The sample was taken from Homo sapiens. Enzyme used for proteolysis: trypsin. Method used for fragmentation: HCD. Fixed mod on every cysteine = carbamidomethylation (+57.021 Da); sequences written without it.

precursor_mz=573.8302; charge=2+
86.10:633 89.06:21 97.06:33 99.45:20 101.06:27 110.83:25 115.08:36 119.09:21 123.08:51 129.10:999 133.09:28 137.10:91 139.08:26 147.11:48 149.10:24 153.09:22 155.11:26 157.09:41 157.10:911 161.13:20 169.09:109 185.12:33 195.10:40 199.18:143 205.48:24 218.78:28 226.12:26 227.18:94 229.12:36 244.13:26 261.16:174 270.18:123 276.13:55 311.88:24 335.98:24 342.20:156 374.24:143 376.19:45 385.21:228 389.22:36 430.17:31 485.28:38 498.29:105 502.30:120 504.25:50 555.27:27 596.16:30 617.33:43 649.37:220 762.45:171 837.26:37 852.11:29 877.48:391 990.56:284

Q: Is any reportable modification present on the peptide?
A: Yes; carbamylation on the N-terminus.

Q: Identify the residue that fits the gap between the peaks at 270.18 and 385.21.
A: Measured gap 115.03 versus residue mass 115.03: a match to aspartate (D).

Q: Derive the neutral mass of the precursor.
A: The value is 1145.646 Da, the product of (m/z − 1.00728) and 2.

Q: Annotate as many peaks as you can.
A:
86.10  imm. L/I
129.10  a1
147.11  y1
157.10  b1
229.12  internal LD
244.13  y2-NH3
261.16  y2
270.18  b2
276.13  internal FQ
342.20  internal LDL
374.24  y3
376.19  internal DLF
385.21  b3
389.22  internal LFQ
485.28  y4-NH3
498.29  b4
502.30  y4
504.25  internal DLFQ
649.37  y5
762.45  y6
877.48  y7
990.56  y8

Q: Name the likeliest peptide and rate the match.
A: (+43.01)-ILDLFQLNK
Probability: 99%

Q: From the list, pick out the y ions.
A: y1, y2, y3, y4, y5, y6, y7 and y8.

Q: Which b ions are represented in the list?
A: b1, b2, b3 and b4.

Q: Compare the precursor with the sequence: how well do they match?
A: Calculation gives m/z 573.8295, hence an error of +1.2 ppm.

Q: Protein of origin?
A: Lysine-specific demethylase 5B (KDM5B, Q9UGL1), residues 127 to 135.